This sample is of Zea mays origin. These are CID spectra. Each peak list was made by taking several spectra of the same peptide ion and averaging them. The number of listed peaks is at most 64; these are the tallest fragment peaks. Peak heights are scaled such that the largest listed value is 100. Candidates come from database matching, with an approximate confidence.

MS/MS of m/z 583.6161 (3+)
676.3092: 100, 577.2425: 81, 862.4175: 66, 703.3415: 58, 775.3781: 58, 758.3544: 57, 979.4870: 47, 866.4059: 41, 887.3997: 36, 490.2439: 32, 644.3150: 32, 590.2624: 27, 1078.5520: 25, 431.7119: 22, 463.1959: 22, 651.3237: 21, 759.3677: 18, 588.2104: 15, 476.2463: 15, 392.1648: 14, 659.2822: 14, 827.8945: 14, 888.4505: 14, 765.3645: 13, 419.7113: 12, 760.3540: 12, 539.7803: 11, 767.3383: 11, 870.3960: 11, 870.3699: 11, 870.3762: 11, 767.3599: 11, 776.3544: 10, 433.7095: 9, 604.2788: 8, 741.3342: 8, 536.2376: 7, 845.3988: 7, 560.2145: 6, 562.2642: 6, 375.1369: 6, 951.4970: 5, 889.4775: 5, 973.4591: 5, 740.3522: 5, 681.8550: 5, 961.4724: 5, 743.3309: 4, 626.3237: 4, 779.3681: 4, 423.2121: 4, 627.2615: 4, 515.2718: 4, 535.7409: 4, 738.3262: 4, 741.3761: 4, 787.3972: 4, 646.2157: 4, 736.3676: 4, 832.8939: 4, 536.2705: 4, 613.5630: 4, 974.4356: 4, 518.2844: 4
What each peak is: y5 at 651.32; y6 at 765.36; y7 at 862.42; y7^2+ at 431.71; b5 at 515.27; b6 at 644.32; b7 at 758.35; b8 at 887.40; y4-H2O at 518.28; y8-NH3 at 974.44; b7-H2O at 740.35; b7-NH3 at 741.33; b8-NH3 at 870.38; b7 M+1 at 759.37
Top hit: KLDASENEPNDEFLK - very likely, 90%
PTMs: none | Monoisotopic mass: 1747.8265 Da | Matched intensity: 27% | Bond coverage: 6 of 14 | Stretches of unproven order: K1-S5, D11-K15